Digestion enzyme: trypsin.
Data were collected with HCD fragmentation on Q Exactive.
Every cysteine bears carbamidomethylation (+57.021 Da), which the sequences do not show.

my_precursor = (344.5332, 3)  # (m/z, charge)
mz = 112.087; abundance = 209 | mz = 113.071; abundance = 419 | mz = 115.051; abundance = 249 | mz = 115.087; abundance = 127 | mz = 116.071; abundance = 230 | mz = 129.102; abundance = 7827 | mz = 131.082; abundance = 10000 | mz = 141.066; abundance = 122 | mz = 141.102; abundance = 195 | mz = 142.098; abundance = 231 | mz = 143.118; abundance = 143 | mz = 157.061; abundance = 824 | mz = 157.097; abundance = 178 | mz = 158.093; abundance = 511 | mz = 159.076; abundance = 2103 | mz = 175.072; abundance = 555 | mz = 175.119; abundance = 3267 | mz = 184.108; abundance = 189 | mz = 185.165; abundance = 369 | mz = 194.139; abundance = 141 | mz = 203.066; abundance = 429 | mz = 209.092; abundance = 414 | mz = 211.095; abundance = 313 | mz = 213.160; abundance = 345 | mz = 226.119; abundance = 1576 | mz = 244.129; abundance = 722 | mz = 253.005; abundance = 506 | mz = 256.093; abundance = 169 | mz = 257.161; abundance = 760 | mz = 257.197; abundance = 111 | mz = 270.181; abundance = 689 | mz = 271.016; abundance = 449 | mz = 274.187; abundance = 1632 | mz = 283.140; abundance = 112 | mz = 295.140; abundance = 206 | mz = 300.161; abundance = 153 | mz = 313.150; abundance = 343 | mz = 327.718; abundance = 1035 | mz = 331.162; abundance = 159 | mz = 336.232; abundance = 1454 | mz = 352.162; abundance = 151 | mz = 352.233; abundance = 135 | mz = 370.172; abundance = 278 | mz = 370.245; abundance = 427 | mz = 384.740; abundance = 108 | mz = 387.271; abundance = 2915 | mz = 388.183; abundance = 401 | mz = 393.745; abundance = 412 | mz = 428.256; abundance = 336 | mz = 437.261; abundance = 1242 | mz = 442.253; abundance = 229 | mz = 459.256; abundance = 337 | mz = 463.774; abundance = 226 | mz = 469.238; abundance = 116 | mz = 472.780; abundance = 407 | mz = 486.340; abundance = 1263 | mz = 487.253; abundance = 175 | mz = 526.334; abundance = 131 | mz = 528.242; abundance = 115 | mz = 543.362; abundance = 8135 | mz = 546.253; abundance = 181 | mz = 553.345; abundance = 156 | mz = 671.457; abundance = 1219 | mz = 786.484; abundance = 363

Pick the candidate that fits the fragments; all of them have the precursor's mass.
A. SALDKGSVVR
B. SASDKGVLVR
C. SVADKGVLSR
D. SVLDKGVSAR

B
Tally of matched b and y ions: 5 for A, 14 for B, 2 for C and 2 for D.

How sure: 99%
Interpreted peaks: a2 = 131.082 | y5 = 543.362 | int. GV-CO = 129.102 | y1 = 175.119 | y3 = 387.271 | b2 = 159.076 | y2 = 274.187 | y6^2+ = 336.232 | y4 = 486.340 | y8^2+ = 437.261 | y6 = 671.457 | y6-NH3^2+ = 327.718 | y2-NH3 = 257.161 | int. DK = 244.129 | int. GVL = 270.181 | int. SD-CO = 175.072 | y1-NH3 = 158.093 | int. SD = 203.066 | y3-NH3 = 370.245 | y7^2+ = 393.745 | y9^2+ = 472.780 | int. SDKG = 388.183 | int. VL-CO = 185.165 | y7 = 786.484 | int. VL = 213.160 | int. SDK-H2O = 313.150 | y8-H2O^2+ = 428.256 | y9-H2O^2+ = 463.774 | imm R-NH3 = 112.087 | b6 = 546.253 | int. GV = 157.097 | int. SDK = 331.162 | y3^2+ = 194.139 | y5-NH3 = 526.334 | b2-H2O = 141.066 | b6-H2O = 528.242 | y7-H2O^2+ = 384.740